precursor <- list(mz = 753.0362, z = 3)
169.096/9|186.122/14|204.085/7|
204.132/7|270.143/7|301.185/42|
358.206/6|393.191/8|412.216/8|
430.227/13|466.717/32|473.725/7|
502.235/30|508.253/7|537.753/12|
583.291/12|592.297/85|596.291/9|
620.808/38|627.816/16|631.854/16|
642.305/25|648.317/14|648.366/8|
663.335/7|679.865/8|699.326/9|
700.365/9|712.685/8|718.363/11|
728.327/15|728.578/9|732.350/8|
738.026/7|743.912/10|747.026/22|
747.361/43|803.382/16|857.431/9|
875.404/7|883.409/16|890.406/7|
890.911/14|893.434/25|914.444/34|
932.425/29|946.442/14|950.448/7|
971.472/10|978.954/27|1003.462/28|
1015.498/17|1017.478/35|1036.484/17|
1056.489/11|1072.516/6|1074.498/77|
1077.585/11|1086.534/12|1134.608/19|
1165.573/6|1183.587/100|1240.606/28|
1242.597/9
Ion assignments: y2 at 204.132, y3 at 301.185, y4 at 430.227, y6 at 642.305, y8 at 857.431, y9 at 914.444, y10 at 1015.498, y10^2 at 508.253, y11 at 1086.534, y12 at 1183.587, y12^2 at 592.297, y13^2 at 627.816, y14^2 at 663.335, y22^2 at 1036.484, b7 at 732.350, b8 at 803.382, b9 at 932.425, b9^2 at 466.717, b10 at 1003.462, b10^2 at 502.235, b11 at 1074.498, b11^2 at 537.753, b13 at 1242.597, b20^2 at 978.954, y2-H2O at 186.122, y4-H2O at 412.216, y12-H2O at 1165.573, y12-H2O^2 at 583.291, b8-H2O^2 at 393.191, b11-H2O at 1056.489, p-H2O^3 at 747.026, p-NH3^3 at 747.361, internal-AP at 169.096, internal-PAT at 270.143
Top hit: K(cam)GEGTTTAEAAPATGSKPDEPGK
Estimated confidence: 45%
Other possibilities: (cam)-KGEGTTTAEAAPATGSKPDEPGK [25%]
Precursor neutral mass: 2256.087 Da

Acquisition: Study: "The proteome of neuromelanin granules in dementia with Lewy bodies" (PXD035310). Biological source: Homo sapiens. Protease used: trypsin. Acquisition details: instrument Orbitrap Fusion Lumos, fragmentation HCD.